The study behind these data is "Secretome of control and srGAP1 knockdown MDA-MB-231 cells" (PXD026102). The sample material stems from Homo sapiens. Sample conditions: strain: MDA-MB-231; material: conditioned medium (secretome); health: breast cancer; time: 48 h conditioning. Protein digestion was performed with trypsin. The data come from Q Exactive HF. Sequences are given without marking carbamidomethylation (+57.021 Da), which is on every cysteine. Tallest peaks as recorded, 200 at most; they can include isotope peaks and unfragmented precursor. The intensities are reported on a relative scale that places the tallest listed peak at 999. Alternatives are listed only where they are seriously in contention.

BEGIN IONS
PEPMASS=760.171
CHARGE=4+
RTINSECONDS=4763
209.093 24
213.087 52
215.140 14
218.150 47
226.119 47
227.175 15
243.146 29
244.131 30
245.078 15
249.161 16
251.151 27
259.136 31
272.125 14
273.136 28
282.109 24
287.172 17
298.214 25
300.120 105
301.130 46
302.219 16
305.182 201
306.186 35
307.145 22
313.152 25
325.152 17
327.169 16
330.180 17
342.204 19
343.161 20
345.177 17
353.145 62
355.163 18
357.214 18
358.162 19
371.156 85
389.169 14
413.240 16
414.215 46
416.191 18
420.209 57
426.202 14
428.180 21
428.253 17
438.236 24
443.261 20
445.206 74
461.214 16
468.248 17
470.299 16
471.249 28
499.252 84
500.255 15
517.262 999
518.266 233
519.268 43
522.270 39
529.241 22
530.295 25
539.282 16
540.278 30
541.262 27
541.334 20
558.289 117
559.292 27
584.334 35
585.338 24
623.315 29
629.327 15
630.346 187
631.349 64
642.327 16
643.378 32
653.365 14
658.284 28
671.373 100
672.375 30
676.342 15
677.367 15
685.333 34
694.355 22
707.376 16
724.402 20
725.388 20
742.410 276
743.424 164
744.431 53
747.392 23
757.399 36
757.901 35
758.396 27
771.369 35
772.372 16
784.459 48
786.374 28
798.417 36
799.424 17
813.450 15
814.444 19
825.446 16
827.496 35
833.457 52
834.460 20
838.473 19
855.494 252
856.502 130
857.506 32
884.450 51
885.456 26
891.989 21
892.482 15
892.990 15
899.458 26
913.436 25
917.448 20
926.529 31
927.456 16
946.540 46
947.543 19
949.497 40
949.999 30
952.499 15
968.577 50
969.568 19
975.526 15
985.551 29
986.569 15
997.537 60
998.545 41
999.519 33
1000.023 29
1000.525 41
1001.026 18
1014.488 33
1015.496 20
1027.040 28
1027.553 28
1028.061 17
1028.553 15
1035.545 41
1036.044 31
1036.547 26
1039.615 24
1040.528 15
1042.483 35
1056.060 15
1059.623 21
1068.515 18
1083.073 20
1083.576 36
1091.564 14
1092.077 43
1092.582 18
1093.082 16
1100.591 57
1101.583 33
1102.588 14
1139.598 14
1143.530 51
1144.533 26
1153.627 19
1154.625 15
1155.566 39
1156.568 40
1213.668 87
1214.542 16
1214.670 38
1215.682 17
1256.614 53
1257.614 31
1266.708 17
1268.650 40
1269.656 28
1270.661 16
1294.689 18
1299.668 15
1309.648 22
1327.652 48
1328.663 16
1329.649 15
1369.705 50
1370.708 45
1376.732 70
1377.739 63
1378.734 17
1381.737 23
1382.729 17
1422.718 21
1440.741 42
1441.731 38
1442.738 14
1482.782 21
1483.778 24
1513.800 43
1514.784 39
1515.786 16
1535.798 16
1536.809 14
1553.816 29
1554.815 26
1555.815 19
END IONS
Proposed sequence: AIISNKDILATN(+0.98)GVIHYIDELLIPDSAK
P(correct): 98%
Molecular formula: C137H225N33O44
Calculated monoisotopic mass: 3036.6383 Da
Explained intensity: 59%
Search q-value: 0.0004
Residues the ladder does not order: A1-I3, S4-D7, G13-I15, A27-K28
Peak labels: 213.087 is internal-PD, 218.150 is y2, 227.175 is internal-II, 243.146 is internal-NK, 244.131 is internal-KD, 245.078 is internal-DE, 251.151 is internal-IH, 259.136 is y5(2+), 272.125 is internal-N(+0.98)GV, 273.136 is internal-HY-28, 282.109 is internal-PDS-18, 287.172 is y3-18, 298.214 is b3, 300.120 is internal-PDS, 301.130 is internal-HY, 305.182 is y3, 306.186 is y3+i, 330.180 is internal-SNK, 342.204 is internal-DIL, 357.214 is internal-KDI, 358.162 is internal-IDE, 371.156 is internal-PDSA, 413.240 is internal-DILA, 414.215 is internal-IHY, 420.209 is y4, 428.253 is b8(2+), 443.261 is internal-ISNK, 445.206 is internal-SNKD, 470.299 is internal-KDIL, 471.249 is internal-IDEL, 499.252 is y5-18, 500.255 is y5-18+i, 517.262 is y5, 518.266 is y5+i, 519.268 is y5+2i, 529.241 is internal-HYID, 630.346 is y6, 631.349 is y6+i, 724.402 is b7-18, 725.388 is b7-17, 742.410 is b7, 743.424 is y7, 744.431 is y7+i, 757.399 is y13(2+), 757.901 is y13(2+)+i, 758.396 is y13(2+)+2i, 827.496 is a8, 838.473 is b8-17, 855.494 is b8, 856.502 is b8+i, 857.506 is b8+2i, 891.989 is y16(2+), 949.497 is y17(2+), 949.999 is y17(2+)+i, 968.577 is b9, 985.551 is y9, 1027.040 is b19(2+), 1035.545 is y19(2+), 1036.044 is y19(2+)+i, 1036.547 is y19(2+)+2i, 1039.615 is b10, 1083.073 is b20-17(2+), 1083.576 is b20-17(2+)+i, 1091.564 is b20(2+), 1092.077 is y20(2+), 1092.582 is y20(2+)+i, 1093.082 is y20(2+)+2i, 1100.591 is y10, 1139.598 is b21-17(2+), 1213.668 is y11, 1214.670 is y11+i, 1215.682 is y11+2i, 1294.689 is b13-18, 1376.732 is y12, 1377.739 is y12+i, 1378.734 is y12+2i, 1513.800 is y13